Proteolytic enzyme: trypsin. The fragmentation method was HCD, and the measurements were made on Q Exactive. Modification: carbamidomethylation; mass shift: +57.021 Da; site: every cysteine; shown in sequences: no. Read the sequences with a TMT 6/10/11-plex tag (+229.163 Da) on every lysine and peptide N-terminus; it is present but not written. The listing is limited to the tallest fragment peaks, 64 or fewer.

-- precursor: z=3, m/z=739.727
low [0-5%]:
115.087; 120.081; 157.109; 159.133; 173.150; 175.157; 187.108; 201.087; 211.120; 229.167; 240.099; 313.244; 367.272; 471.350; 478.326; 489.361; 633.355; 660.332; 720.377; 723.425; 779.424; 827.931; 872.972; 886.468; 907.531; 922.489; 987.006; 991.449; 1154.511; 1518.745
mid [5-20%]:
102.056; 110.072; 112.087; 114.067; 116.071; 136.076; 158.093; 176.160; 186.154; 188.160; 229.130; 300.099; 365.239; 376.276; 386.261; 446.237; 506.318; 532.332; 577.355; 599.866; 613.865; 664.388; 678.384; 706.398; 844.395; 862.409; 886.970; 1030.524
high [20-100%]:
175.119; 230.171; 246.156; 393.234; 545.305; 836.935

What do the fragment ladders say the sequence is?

Charge 3+ and m/z 739.727 put the neutral mass of the precursor at 2216.159 Da.

y series from the C-terminal end, starting value H2O + H+ (19.018):
y1 175.119: +156.101 = R
y2 246.156: +71.037 = A
y4 446.237: +200.081 = a gap that could be A + E
y5 545.305: +99.068 = V
y6 660.332: +115.027 = D
y 862.409: +202.077 = a gap that could be A + M, or D + S, or T + T
y 991.449: +129.040 = E
y 1154.511: +163.062 = Y
What is left from the last y ion to MH+: 1062.66 = a stretch that the mass alone does not identify

b series read N-terminus first; origin at a proton (1.007):
b1 393.234: +392.227 = Y with the terminal +229.16
b2 506.318: +113.084 = L/I
b3 577.355: +71.037 = A
b4 706.398: +129.043 = E

Given the precursor mass, the b ion at 706.398 and the y ion at 1154.511 break bonds that are 357.26 apart: K(+229.16)

These steps get as far as YLAEKYE{202.077}DV{200.081}AR, leaving the gaps open. Any L could be I.

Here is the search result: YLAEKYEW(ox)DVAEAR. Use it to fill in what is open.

W(ox) weighs 202.074, for the gap of 202.077.
AE weighs 200.080, for the gap of 200.081.
The whole peptide comes to 2216.152 Da, against 2216.159 measured.

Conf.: high
Interpreted peaks:
- imm(E), 102.056
- imm(R-NH3), 112.087
- imm(Y), 136.076
- y1-H2O, 157.109
- y1-NH3, 158.093
- y1, 175.119
- internal AE, 201.087
- y2-NH3, 229.130
- intact tag, 230.171
- y2, 246.156
- a1, 365.239
- b1, 393.234
- y4, 446.237
- a2, 478.326
- b2, 506.318
- b5 2+, 532.332
- y5, 545.305
- b3, 577.355
- b6 2+, 613.865
- y6, 660.332
- b7 2+, 678.384
- b4, 706.398
- b8 2+, 779.424
- b9-H2O 2+, 827.931
- b9 2+, 836.935
- y7-H2O, 844.395
- y7, 862.409
- b10 2+, 886.468
- b10 2+ iso1, 886.970
- y8, 991.449
- y9, 1154.511